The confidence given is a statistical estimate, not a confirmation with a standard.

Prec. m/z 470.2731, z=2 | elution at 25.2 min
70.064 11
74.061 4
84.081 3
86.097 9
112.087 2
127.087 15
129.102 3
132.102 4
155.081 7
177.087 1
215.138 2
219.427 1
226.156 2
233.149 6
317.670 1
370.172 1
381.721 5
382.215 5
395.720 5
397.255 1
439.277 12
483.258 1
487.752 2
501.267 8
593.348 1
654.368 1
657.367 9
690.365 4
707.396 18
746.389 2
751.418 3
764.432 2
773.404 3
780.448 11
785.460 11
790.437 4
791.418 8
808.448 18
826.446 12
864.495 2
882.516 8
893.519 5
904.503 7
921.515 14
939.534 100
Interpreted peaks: y1 at 132.102 | y2 at 233.149 | y5 at 501.267 | y6 at 657.367 | y7 at 785.460 | y8 at 882.516 | b2 at 155.081 | b4 at 439.277 | b6 at 593.348 | b7 at 707.396 | b8 at 808.448 | y2-18 at 215.138 | y5-18 at 483.258 | y8-18 at 864.495 | b7-17 at 690.365 | b8-18 at 790.437 | b8-17 at 791.418 | b8-18^2+ at 395.720 | a2 at 127.087 | a8 at 780.448 | precursor at 939.534 | internal-PK at 226.156 | internal-PGNT at 370.172 | immonium P at 70.064 | immonium T at 74.061 | immonium K-17 at 84.081 | immonium L/I at 86.097 | immonium R-17 at 112.087
Peptide candidates: {"GPKRPGNTL": "high, 99%"}
Formula: C40H70N14O12; Calculated mass: 938.5298 Da; Mass error: +2.0 ppm; Share of listed intensity explained: 80%; Bonds covered: 7 of 8; Protein match: Triple functional domain protein (TRIO, O75962); Organism: Homo sapiens; Order not fixed by the main ion series: P5-G6

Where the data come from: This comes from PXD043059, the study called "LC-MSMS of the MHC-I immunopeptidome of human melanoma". Sample: Homo sapiens. The sample: extract: MHC class I immunoprecipitated peptides. No enzymatic digestion preceded the measurement of these peptides. Run on orbitrap.